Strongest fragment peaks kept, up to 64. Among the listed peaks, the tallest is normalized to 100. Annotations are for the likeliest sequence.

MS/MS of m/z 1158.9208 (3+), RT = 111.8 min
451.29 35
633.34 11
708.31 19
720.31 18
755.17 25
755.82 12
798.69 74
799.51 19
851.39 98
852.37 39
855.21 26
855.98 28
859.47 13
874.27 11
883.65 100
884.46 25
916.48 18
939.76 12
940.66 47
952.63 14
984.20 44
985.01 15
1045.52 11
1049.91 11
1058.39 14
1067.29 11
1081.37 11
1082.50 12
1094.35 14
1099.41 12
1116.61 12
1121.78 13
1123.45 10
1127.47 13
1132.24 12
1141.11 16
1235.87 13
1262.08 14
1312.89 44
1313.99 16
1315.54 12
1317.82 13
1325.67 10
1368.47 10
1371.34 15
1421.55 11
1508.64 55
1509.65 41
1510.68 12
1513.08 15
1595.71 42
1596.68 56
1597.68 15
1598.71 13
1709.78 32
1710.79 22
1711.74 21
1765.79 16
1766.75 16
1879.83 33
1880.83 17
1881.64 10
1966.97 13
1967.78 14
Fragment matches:
| m/z | ion |
|---|---|
| 451.29 | y1 |
| 708.31 | y4 |
| 720.31 | b4 |
| 851.39 | b5 |
| 852.37 | b5 13C |
| 855.21 | y13++ or b12++ |
| 883.65 | y14++ |
| 939.76 | y15++ |
| 940.66 | b14++ |
| 984.20 | b15++ |
| 1127.47 | y18++ |
| 1262.08 | b20++ |
| 1312.89 | y21++ |
| 1368.47 | b9 |
| 1508.64 | y11 |
| 1509.65 | y11 13C |
| 1513.08 | b25++ |
| 1595.71 | y12 |
| 1596.68 | b11 |
| 1597.68 | b11 13C |
| 1709.78 | b12 |
| 1710.79 | b12 13C |
| 1765.79 | y14 |
| 1879.83 | b14 |
| 1880.83 | b14 13C |
| 1966.97 | b15 |
| 1967.78 | b15 13C |
Best candidate: [TMTpro]-MNVAMPSWFDIIGLSPDSQEDESGIK[TMTpro] [firm, 99%]
Formula: C141[13C]14H242N32[15N]4O49S2
Share of listed intensity explained: 60%
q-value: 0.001
Protein: Acyl-protein thioesterase 1 (LYPLA1, O75608)
Residues: 65-90
Neutral mass: 3473.741 Da
Order taken from the database: M1-A4, P6-W8, D10-I11, G13-L14, P16-E20, D21-E22, S23-I25

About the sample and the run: Sample source (organism): Homo sapiens. Sample conditions: material: retina (macular punch inferior to fovea); mixed in multiplex: post-mortem interval 12 h and 18 h, 7 donors; fraction: high pH fraction 34% acetonitrile. Proteins were subjected to digestion with trypsin. Note that the data were acquired on Orbitrap Eclipse with CID fragmentation. Fragment tolerance: 0.5 m/z.